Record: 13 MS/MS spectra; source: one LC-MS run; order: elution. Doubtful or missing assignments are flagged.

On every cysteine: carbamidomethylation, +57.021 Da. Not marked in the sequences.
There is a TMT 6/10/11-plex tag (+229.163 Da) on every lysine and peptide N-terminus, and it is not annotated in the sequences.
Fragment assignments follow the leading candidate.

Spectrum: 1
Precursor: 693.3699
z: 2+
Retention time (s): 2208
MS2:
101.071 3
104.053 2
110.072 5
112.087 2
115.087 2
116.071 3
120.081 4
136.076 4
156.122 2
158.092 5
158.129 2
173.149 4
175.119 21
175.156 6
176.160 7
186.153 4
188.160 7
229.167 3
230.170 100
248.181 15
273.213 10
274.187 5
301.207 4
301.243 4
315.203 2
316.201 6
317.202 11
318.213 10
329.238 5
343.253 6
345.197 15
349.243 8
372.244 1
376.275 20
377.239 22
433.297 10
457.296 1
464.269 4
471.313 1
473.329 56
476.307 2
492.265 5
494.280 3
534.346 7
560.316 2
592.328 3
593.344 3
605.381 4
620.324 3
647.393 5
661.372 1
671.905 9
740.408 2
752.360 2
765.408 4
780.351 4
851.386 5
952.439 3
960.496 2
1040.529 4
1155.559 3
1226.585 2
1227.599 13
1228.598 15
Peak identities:
101.07	Q immonium
120.08	F immonium
230.17	tag ion
317.20	a1
345.20	b1
376.28	y1
433.30	y2
464.27	a2
492.27	b2
534.35	y3
592.33	a3
605.38	y4
620.32	b3
752.36	a4
765.41	y5
780.35	b4
851.39	b5
952.44	b6
1040.53	y7
Ranked matches:
- DFQCATGK with an M+1 precursor (confidence 99%)
Modified residues: only the fixed ones
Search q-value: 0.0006

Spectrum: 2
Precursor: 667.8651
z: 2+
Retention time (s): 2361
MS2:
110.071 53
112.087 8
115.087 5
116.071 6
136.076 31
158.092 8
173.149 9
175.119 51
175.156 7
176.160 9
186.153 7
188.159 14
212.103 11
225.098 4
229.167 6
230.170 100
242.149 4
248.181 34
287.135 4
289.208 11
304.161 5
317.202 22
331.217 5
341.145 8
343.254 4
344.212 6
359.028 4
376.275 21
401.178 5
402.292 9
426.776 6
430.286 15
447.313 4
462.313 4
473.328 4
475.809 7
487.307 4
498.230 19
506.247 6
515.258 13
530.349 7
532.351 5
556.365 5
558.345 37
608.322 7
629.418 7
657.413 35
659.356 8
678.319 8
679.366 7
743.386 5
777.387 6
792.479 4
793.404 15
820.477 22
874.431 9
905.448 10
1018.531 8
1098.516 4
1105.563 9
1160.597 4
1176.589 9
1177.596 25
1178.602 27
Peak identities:
112.09	R-NH3 immonium
136.08	Y immonium
158.09	y1-NH3
175.12	y1
212.10	int(PN)
230.17	tag ion
242.15	int(LQ)
287.14	y2-NH3
289.21	a1
304.16	y2
317.20	b1
341.15	int(PNE)
401.18	y3-NH3
402.29	a2
430.29	b2
498.23	y4-NH3
515.26	y4
530.35	a3
558.35	b3
629.42	a4
657.41	b4
659.36	prec-NH3++
678.32	y5
777.39	y6
792.48	a5
820.48	b5
905.45	y7
1018.53	y8
Ranked matches:
- SLQVYPNER (confidence 99%)
Modified residues: only the fixed ones
Precursor mass error: -2.7 ppm
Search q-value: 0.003
Peptide ends: one end was not made by the enzyme

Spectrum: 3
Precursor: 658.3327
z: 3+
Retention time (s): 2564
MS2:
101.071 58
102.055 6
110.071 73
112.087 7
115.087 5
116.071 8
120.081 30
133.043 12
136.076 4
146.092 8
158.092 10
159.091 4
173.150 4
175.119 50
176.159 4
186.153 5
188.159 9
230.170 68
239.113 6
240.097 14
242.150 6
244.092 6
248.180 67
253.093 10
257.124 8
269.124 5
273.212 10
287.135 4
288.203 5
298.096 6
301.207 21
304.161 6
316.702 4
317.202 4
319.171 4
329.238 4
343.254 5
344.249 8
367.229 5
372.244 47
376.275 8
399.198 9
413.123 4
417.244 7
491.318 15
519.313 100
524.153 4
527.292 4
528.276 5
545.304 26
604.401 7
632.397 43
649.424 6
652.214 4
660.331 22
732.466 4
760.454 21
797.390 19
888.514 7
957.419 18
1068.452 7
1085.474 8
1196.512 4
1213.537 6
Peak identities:
101.07	Q immonium
102.06	E immonium
110.07	H immonium
112.09	R-NH3 immonium
120.08	F immonium
133.04	C(cam) immonium
158.09	y1-NH3
175.12	y1
230.17	tag ion
242.15	int(LQ)
244.09	int(DQ)
253.09	int(HD)
257.12	int(QQ)
273.21	a1
287.14	y2-NH3
298.10	int(CH)
301.21	b1
304.16	y2
344.25	a2
372.24	b2
399.20	y6++
413.12	int(CHD)
417.24	y3
491.32	a3
519.31	b3
527.29	y4-H2O
528.28	y4-NH3
545.30	y4
604.40	a4
632.40	b4
660.33	y5
760.45	b5
797.39	y6
888.51	b6
957.42	y7
1068.45	y8-NH3
1085.47	y8
1196.51	y9-NH3
1213.54	y9
Ranked matches:
- AAFLQQQCHDQLER (confidence 75%)
- other (confidence 25%)

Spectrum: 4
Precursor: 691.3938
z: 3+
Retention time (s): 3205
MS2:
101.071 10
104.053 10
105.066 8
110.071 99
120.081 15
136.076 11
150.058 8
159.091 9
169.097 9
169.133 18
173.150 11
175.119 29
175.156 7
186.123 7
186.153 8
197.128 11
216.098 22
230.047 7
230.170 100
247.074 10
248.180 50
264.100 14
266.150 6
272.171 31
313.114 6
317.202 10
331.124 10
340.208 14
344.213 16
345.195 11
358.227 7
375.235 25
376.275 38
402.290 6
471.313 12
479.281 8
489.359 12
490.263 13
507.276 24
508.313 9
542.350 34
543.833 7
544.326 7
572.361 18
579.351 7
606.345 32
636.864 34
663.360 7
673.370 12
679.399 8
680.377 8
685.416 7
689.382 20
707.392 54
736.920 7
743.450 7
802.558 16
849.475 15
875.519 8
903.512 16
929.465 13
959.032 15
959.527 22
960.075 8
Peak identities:
101.07	Q immonium
175.12	y1
230.17	tag ion
317.20	b1
375.24	y3
402.29	a2
490.26	y4
544.33	b3
572.36	b6++
673.37	b4
849.48	b11++
929.47	y8
Ranked matches:
- SINELKPQVN(+0.98)DLSR (confidence 70%)
- SINELKPQ(+0.98)VNDLSR (confidence 15%)
- other (confidence 15%)
The doubt is over which residue is modified.

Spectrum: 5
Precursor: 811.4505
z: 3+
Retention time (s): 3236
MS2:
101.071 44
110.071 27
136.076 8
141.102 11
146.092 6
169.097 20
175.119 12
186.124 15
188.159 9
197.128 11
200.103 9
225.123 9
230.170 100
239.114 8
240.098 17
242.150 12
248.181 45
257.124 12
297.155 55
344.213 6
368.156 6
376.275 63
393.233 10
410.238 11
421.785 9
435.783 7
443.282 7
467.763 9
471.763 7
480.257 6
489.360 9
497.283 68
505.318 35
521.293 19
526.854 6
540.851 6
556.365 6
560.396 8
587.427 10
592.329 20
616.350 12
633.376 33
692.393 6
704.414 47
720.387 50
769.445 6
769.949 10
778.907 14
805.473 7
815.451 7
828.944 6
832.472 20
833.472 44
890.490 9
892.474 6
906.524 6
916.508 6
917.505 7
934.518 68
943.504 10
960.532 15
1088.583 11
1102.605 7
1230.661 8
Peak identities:
101.07	Q immonium
136.08	Y immonium
141.10	int(PA-CO)
169.10	int(PA)
200.10	int(QA)
230.17	tag ion
242.15	int(QL)
257.12	int(QQ)
297.16	int(PAQ)
376.28	y1
393.23	b1
410.24	int(PAQL)
471.76	y6-H2O++
505.32	y2
521.29	b2
592.33	b3
616.35	y3-NH3
633.38	y3
692.39	a4
704.41	y4
720.39	b4
805.47	a5
832.47	y5
833.47	b5
906.52	a6
916.51	b6-H2O
917.51	b6-H2O 13C
934.52	b6
943.50	y6-NH3
960.53	y6
1088.58	y7
1102.61	b8
1230.66	b9
Ranked matches:
- YQAQLTPAQLQQQAQEK with an M+1 precursor (confidence 99%)
Modified residues: only the fixed ones
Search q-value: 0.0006

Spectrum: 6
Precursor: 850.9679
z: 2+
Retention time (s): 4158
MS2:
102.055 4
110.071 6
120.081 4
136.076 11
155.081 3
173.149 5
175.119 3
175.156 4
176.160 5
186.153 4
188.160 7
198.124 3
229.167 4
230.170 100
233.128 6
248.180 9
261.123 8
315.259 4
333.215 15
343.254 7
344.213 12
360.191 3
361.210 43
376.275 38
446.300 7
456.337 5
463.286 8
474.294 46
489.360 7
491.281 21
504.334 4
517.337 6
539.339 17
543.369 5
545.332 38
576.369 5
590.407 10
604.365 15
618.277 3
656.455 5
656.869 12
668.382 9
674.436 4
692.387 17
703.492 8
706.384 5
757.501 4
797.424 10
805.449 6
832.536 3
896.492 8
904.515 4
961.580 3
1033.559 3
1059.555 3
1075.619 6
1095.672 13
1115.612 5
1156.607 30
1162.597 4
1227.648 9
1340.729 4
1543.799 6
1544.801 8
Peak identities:
102.06	E immonium
136.08	Y immonium
230.17	tag ion
233.13	int(PY-CO)
261.12	int(PY)
333.22	a1
360.19	int(PYV)
361.21	b1
376.28	y1
446.30	a2
474.29	b2
517.34	a3
539.34	y2
545.33	b3
618.28	int(PYVEE)
668.38	y3
797.42	y4
805.45	b5
896.49	y5
904.52	b6
1033.56	b7
1059.56	y6
1156.61	y7
1162.60	b8
1227.65	y8
1340.73	y9
Ranked matches:
- MLAPYVEEYK (confidence 99%)
Modified residues: only the fixed ones
Precursor mass error: -2.8 ppm
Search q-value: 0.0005
Peptide ends: one end was not made by the enzyme

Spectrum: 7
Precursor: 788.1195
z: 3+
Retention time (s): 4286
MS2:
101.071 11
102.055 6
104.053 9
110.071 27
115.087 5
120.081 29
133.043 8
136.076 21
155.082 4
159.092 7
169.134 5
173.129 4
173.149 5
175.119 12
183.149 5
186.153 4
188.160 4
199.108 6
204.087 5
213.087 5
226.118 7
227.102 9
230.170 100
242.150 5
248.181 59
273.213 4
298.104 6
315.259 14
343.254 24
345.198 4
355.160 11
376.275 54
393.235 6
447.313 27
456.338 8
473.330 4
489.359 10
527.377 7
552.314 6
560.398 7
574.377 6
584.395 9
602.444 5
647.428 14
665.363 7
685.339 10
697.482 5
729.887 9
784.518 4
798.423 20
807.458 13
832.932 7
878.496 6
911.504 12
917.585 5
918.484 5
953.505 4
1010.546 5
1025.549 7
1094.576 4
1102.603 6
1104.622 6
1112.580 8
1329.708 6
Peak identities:
101.07	Q immonium
102.06	E immonium
104.05	M immonium
120.08	F immonium
230.17	tag ion
242.15	int(LAG)
315.26	a1
343.25	b1
376.28	y1
456.34	b2
527.38	b3
552.31	y7++
574.38	y3
584.40	b4
665.36	y9++
697.48	b5
784.52	b6
832.93	y12++
953.51	y15++
1329.71	y9
Ranked matches:
- ILAGLSFTPEMQNRPTK with an M+1 precursor (confidence 99%)
Modified residues: only the fixed ones
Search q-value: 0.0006

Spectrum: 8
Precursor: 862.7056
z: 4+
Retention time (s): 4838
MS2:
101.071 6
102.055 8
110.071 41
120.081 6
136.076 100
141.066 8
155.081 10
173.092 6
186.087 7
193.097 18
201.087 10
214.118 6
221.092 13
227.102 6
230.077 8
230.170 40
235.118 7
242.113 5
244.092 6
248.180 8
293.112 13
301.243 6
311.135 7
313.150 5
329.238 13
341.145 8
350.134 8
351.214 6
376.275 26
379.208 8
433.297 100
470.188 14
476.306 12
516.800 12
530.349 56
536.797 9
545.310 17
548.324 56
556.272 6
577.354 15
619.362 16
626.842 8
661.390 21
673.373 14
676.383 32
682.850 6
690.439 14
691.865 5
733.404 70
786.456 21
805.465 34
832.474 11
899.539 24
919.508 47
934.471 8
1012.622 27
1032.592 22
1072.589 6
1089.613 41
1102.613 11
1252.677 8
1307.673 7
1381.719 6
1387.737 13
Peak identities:
102.06	E immonium
110.07	H immonium
120.08	F immonium
136.08	Y immonium
155.08	int(PG)
173.09	int(TA)
186.09	int(GGA)
193.10	int(GY-CO)
201.09	int(EA)
214.12	int(VGG)
221.09	int(GY)
230.08	int(DN)
230.17	tag ion
235.12	int(HP)
244.09	int(GAD)
293.11	int(YE)
301.24	a1
313.15	int(PGGT)
329.24	b1
350.13	int(GYE)
376.28	y1
379.21	int(GALH)
433.30	y2
476.31	b2
548.32	y3
577.35	b3
619.36	y4
676.38	y5
690.44	b4
733.40	y6
805.47	b5
832.47	y7
919.51	b6
1032.59	b7
1072.59	b8-NH3
1089.61	b8
1252.68	b9
1307.67	b24++
1381.72	b10
1387.74	y14
Ranked matches:
- VFTLDNLGYEAEVGALHPGGTTAAVGGADGK with an M+2 precursor (confidence 99%)
Modified residues: only the fixed ones
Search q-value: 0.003

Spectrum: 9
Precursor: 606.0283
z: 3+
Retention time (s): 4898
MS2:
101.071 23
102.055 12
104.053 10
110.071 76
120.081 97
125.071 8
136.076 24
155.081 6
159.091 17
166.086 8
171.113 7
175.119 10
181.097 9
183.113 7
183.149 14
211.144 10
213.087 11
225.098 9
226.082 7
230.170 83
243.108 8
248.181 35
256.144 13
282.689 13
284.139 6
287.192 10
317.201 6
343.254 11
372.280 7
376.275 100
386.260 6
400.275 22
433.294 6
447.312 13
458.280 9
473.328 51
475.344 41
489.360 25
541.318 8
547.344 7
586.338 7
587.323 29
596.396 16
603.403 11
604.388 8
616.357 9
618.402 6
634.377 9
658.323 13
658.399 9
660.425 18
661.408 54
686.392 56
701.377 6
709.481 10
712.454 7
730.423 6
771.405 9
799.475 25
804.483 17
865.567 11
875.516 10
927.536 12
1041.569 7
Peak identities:
101.07	Q immonium
102.06	E immonium
230.17	tag ion
343.25	b1
376.28	y1
458.28	b2
475.34	y2
587.32	b3
604.39	y3
658.40	a4
661.41	y4
686.39	b4
799.48	b5
927.54	b6
1041.57	b7
Ranked matches:
- LDEVIQNIGEVK with an M+1 precursor (confidence 99%)
Modified residues: only the fixed ones
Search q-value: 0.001

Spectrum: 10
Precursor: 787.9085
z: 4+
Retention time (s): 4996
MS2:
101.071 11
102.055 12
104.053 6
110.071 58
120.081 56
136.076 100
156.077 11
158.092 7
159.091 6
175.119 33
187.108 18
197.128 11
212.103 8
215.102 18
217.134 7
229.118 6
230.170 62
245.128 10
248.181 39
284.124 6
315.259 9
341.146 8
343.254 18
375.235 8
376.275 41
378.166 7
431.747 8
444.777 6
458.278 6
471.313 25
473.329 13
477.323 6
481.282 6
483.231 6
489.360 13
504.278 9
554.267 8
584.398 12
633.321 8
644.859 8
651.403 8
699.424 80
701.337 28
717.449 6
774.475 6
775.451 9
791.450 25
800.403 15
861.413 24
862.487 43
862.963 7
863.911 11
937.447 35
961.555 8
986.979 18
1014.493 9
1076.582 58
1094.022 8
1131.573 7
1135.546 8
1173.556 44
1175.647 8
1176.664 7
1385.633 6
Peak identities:
101.07	Q immonium
102.06	E immonium
104.05	M immonium
120.08	F immonium
136.08	Y immonium
158.09	y1-NH3
175.12	y1
187.11	int(VD-CO)
212.10	int(PN)
215.10	int(VD)
229.12	int(LD)
230.17	tag ion
315.26	a1
343.25	b1
375.24	y3
378.17	int(DYV)
471.31	b2
483.23	int(NRPD)
504.28	y4
584.40	b3
633.32	y5
699.42	b4
861.41	y7
862.49	b5
863.91	y15++
937.45	y16++
961.56	b6
986.98	y17++
1076.58	b7
1094.02	y19++
1173.56	y10
1175.65	b8
1385.63	y12
Ranked matches:
- LQLDYVDVVFANRPDPNTPMEETVR with an M+1 precursor (confidence 99%)
Modified residues: only the fixed ones
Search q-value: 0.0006

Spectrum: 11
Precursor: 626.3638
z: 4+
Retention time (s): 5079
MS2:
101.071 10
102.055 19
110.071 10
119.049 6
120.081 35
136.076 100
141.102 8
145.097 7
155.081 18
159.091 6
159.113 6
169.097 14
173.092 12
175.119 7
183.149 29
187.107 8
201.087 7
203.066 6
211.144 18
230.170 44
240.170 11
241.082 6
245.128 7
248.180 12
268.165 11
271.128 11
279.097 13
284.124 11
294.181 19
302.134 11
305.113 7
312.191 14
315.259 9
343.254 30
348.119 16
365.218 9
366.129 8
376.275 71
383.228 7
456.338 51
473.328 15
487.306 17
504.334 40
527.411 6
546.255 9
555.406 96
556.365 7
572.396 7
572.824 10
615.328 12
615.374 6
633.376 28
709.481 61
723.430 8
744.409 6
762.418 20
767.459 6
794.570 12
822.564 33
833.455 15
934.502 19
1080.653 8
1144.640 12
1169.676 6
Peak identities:
101.07	Q immonium
102.06	E immonium
136.08	Y immonium
141.10	int(AP-CO)
145.10	int(TA-CO)
155.08	int(PG)
159.11	int(SV-CO)
169.10	int(AP)
173.09	int(TA)
183.15	int(PL-CO)
187.11	int(SV)
201.09	int(AE)
203.07	int(DS)
211.14	int(PL)
230.17	tag ion
268.17	int(PGI)
279.10	int(YD)
284.12	int(DSV-H2O)
294.18	int(PLT-H2O)
302.13	int(DSV)
312.19	int(PLT)
315.26	a1
343.25	b1
348.12	int(YDS-H2O)
366.13	int(YDS)
376.28	y1
383.23	int(APLT)
456.34	b2
487.31	y2-NH3
504.33	y2
527.41	a3
546.26	int(PGIYD)
555.41	b3
572.82	y8++
633.38	y3
709.48	b5
744.41	y4-H2O
762.42	y4
794.57	a6
822.56	b6
833.46	y5
934.50	y6
1144.64	y8
1169.68	b9-H2O
Ranked matches:
- ILVPGIYDSVAPLTAEEQK with an M+1 precursor (confidence 99%)
Modified residues: only the fixed ones
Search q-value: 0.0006

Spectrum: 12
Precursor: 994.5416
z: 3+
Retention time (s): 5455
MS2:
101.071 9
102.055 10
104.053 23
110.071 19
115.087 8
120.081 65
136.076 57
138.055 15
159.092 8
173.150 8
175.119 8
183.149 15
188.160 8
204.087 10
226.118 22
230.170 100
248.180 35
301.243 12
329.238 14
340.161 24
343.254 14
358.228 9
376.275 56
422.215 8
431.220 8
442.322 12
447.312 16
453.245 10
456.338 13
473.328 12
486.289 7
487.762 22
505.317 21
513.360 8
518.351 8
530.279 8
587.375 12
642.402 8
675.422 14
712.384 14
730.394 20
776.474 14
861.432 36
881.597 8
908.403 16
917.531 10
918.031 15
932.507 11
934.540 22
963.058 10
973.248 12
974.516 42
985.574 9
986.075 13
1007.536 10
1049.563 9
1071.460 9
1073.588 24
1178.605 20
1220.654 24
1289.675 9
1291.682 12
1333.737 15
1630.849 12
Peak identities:
101.07	Q immonium
102.06	E immonium
104.05	M immonium
120.08	F immonium
230.17	tag ion
376.28	y1
505.32	y2
530.28	b3
675.42	y4
712.38	b5-H2O
730.39	b5
776.47	y5
861.43	b6
934.54	y7
974.52	b7
1049.56	y8
1073.59	b8
1178.61	y9
1220.65	b9
1291.68	y10
1333.74	b10
Ranked matches:
- GNELSMLVFLP(+15.99)QNIEDGTTGLEK with an M+2 precursor (confidence 90%)
Modified residues: oxidation on P11

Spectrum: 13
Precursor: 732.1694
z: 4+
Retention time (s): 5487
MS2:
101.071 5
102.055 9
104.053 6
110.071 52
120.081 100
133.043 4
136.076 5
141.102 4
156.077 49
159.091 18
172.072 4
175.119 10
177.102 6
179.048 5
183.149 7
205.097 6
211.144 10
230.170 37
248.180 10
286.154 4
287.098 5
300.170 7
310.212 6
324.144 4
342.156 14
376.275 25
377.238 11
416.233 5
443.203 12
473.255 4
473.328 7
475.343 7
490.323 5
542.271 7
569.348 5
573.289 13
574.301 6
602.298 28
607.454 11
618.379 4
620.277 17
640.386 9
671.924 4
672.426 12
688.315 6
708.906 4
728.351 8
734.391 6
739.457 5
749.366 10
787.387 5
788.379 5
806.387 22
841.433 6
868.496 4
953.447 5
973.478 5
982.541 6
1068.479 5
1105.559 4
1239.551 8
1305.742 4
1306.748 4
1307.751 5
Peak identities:
102.06	E immonium
110.07	H immonium
120.08	F immonium
175.12	y1
230.17	tag ion
310.21	int(PLV)
569.35	b3
573.29	y4
640.39	b4
688.32	y5
708.91	b11++
739.46	b5
787.39	y6
868.50	b6
973.48	y8
982.54	b7
Ranked matches:
- PELAVENVVVHPLVLLSVVDHFNR with an M+1 precursor (confidence 90%)
Modified residues: only the fixed ones
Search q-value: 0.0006

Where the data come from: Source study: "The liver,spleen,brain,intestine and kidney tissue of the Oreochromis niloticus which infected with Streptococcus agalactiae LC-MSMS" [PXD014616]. Organism(s): Oreochromis niloticus niloticus. Conditions of this sample: fraction: 10. Digested with trypsin. Mass spectrometer: Q Exactive. Fragmentation method: HCD.